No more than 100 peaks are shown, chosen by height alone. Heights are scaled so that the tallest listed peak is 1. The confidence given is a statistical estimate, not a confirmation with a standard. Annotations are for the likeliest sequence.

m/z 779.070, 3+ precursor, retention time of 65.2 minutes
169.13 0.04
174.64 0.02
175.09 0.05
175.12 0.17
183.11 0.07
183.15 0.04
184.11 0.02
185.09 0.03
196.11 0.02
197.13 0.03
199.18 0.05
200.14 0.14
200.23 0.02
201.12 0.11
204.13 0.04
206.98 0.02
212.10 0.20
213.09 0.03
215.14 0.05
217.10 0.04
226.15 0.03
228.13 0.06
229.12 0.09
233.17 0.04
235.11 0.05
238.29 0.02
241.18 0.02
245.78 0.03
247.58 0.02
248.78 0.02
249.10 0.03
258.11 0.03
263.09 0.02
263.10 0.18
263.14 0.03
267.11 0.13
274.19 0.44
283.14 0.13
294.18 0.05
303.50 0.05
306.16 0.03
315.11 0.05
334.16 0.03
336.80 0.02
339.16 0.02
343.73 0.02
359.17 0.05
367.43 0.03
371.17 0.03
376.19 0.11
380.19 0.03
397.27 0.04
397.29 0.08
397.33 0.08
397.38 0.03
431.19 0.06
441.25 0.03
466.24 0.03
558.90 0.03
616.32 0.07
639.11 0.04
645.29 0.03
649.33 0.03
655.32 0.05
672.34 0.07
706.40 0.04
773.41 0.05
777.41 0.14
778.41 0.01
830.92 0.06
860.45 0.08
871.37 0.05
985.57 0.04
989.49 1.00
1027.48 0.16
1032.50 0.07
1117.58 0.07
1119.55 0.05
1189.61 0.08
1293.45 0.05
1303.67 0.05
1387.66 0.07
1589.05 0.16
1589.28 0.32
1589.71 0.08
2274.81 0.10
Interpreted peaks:
175.12: y1 +R
274.19: y2 +V
777.41: y7
989.49: y9 +PD
1117.58: y10 +K
830.92: y15++
263.10: b2 +FD
376.19: b3 +I
235.11: a2
359.17: int. PNF
672.34: int. PNFNAK
778.41: y7 isotope
What it could be:
  FDILSVPNFNAKPDTSSLDVR [fairly high]
Modifications: none | Elemental formula: C104H163N27O34 | Intensity explained: 36% | Measured neutral mass: 2334.188 Da | Order not fixed by the main ion series: F1-D2, L4-V6, P7-A11, P13-D14, T15-D19

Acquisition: In terms of species, the sample is from Schistosoma mansoni. Sample details: material: esophageal fragment; time: adult, 45 days after mouse infection. The peptides result from digestion with trypsin.